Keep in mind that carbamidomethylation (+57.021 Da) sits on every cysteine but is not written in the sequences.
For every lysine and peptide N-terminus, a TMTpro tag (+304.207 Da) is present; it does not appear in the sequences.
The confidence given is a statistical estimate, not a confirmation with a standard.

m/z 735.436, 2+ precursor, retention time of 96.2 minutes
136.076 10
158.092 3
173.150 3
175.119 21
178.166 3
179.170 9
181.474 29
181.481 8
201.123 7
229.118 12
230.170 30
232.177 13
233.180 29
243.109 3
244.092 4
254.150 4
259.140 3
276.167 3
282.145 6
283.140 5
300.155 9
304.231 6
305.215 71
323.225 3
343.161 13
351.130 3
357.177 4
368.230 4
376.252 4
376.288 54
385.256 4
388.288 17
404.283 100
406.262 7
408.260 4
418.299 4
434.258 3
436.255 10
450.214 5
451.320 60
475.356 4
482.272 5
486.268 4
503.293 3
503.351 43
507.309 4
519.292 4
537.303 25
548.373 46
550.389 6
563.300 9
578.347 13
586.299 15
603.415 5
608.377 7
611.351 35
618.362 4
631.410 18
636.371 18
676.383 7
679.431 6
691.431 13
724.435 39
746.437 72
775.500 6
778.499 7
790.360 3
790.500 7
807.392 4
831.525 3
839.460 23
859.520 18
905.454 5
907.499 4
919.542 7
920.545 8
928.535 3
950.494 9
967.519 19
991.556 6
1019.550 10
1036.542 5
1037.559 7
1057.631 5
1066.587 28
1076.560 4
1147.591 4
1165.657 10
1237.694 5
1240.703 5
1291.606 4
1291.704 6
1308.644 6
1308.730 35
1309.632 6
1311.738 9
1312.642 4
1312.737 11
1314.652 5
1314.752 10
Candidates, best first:
#1 VVQDLCK (0.99)
Modified residues: only the fixed ones
Formula: C52[13C]14H114N12[15N]4O18S
Calculated mass: 1468.8569 Da
Matched intensity: 50%
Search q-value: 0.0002
Source protein: Electron transfer flavoprotein subunit alpha, mitochondrial (Etfa, Q99LC5)
Taxon: Mus musculus
Observed mass: 1468.857 Da
Ions assigned: 201.12 (int(DL-CO)), 229.12 (int(DL)), 244.09 (int(QD)), 305.22 (whole tag), 343.16 (int(VQD)), 357.18 (int(QDL)), 376.29 (a1), 404.28 (b1), 451.32 (y1), 475.36 (a2), 503.35 (b2), 603.42 (a3), 611.35 (y2), 631.41 (b3), 724.44 (y3), 746.44 (b4), 831.53 (a5), 839.46 (y4), 859.52 (b5), 950.49 (y5-NH3), 967.52 (y5), 991.56 (a6), 1019.55 (b6), 1066.59 (y6)

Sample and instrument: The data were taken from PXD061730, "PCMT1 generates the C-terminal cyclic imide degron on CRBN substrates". Species in the dataset: Homo sapiens and Mus musculus. Enzyme used for proteolysis: trypsin. Instrument = Orbitrap Eclipse; fragmentation = HCD.